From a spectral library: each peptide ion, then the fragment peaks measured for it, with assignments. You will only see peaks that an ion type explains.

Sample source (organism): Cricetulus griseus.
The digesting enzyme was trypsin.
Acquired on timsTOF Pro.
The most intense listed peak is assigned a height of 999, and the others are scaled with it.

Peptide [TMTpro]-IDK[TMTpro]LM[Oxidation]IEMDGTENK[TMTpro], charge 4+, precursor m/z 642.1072
305.214	84 <intact tag>
418.304	55 <b1>
451.319	164 <y1>
505.331	57 <a2>
533.323	107 <b2>
565.370	282 <y2>
694.411	116 <y3>
734.443	138 <b7 2+>
835.445	72 <y5-NH3>
852.468	35 <y5>
949.478	56 <y6-H2O>
965.622	749 <b3>
1078.712	999 <b4>
1225.740	506 <b5>
1338.814	76 <b6>
1713.934	50 <b9>
Estimated confidence: 0.99